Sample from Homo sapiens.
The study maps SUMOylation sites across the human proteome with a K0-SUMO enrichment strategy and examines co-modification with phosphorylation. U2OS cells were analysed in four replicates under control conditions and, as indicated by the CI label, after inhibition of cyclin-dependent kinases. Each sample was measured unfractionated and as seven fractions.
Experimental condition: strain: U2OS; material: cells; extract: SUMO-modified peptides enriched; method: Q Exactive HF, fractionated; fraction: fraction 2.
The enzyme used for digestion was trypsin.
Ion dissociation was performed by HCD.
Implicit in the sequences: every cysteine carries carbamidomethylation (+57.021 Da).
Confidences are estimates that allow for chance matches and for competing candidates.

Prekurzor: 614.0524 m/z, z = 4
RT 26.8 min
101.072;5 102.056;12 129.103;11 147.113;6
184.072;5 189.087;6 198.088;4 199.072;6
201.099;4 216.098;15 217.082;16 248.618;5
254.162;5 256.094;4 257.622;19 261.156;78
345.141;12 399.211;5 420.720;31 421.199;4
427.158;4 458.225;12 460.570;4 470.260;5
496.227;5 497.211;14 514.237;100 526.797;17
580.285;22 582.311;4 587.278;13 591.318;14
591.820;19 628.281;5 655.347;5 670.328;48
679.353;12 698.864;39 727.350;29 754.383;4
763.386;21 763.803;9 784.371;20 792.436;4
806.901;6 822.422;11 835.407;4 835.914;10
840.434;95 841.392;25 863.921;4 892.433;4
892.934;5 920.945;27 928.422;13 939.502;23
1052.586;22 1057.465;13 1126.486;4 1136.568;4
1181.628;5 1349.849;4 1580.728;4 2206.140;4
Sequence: QRNDVGGGGSESQELVPRPGGN[Deamidated]NK
ID confidence: fairly high
Runners-up: RQNDVGGGGSESQELVPRPGGN[Deamidated]NK (very low)
Mods: deamidation on N22 | Mass error: +4.6 ppm | Observed mass: 2452.180 Da | Order not shown by the fragments: Q1-N3, P17-R18, P19-N22
Peak labels (best match): [(101.072, "a1"), (102.056, "imm E"), (129.103, "y1-H2O"), (147.113, "y1"), (189.087, "int. SE-CO"), (198.088, "int. SQ-H2O"), (199.072, "int. SE-H2O"), (216.098, "int. SQ"), (217.082, "int. SE"), (248.618, "b4-H2O²⁺"), (254.162, "int. PR"), (257.622, "b4²⁺"), (261.156, "y2"), (345.141, "int. ESQ"), (399.211, "b3"), (420.720, "y8²⁺"), (421.199, "b9²⁺"), (458.225, "int. SQEL"), (470.260, "int. QELV"), (496.227, "b4-H2O"), (497.211, "b4-NH3"), (514.237, "b4"), (526.797, "y10²⁺"), (580.285, "int. PRPGGN[Deamidated]"), (582.311, "y11-H2O²⁺"), (587.278, "y6"), (591.318, "y11²⁺"), (591.820, "y11²⁺ iso1"), (655.347, "y12²⁺"), (670.328, "b6"), (698.864, "y13²⁺"), (727.350, "b7"), (754.383, "y14-H2O²⁺"), (763.386, "y14²⁺"), (784.371, "b8"), (806.901, "y15²⁺"), (835.407, "y16²⁺"), (840.434, "y8"), (841.392, "b9"), (863.921, "y17²⁺"), (892.433, "y18²⁺"), (892.934, "y18²⁺ iso1"), (920.945, "y19²⁺"), (928.422, "b10"), (939.502, "y9"), (1052.586, "y10"), (1057.465, "b11"), (1126.486, "b12-H2O"), (1181.628, "y11")]